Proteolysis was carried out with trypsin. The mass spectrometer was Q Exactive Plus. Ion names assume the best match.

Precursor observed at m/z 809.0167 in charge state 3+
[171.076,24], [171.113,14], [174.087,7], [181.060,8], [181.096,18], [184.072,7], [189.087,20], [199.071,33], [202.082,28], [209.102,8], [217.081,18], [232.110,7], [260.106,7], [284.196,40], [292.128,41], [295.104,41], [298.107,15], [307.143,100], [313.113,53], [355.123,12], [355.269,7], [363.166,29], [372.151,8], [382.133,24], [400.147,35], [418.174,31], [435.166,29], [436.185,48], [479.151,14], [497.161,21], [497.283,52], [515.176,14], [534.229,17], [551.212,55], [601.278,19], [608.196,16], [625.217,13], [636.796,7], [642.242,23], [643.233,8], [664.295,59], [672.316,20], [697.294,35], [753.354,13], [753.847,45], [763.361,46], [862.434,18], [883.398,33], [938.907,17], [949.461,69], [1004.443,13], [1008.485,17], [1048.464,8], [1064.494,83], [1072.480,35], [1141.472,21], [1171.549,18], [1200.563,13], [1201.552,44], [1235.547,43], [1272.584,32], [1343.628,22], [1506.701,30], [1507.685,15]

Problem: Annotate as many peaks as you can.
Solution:
- y2 +C(cam)K, 307.143
- y3 +E, 436.185
- y4 +D, 551.212
- y5 +I, 664.295
- y6 +V, 763.361
- y7 +V, 862.434
- y8 +S, 949.461
- y9 +N(deam), 1064.494
- y10 +H, 1201.552
- y10²⁺, 601.278
- y11 +A, 1272.584
- y11²⁺, 636.796
- y12 +A, 1343.628
- y12²⁺, 672.316
- y13 +Y, 1506.701
- y13²⁺, 753.847
- y15²⁺ +C(cam)V, 883.398
- y17²⁺ +NQ, 1004.443
- b2 +ES, 217.081
- y3-H2O, 418.174
- y16-NH3²⁺, 938.907
- b2-H2O, 199.071
- b3-H2O, 313.113
- b4-H2O, 400.147
- b5-NH3, 515.176
- b6-H2O, 642.242
- b6-NH3, 643.233
- a2, 189.087
- internal SN-CO, 174.087
- internal SN-H2O, 184.072
- internal SN, 202.082
- internal AH, 209.102
- internal C(cam)V-CO, 232.110
- internal C(cam)V, 260.106

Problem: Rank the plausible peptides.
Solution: ESNSNQC(cam)VYAAHN(deam)SVVIDEC(cam)K (0.99)

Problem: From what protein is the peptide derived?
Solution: Excitatory amino acid transporter 2 (Slc1a2, P43006), residues 529 to 549; number of other genes with the same peptide: 1.

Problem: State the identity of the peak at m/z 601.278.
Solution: Peak m/z 601.278 -> y10²⁺: the last 10 residues (HNSVVIDECK), charge 2+.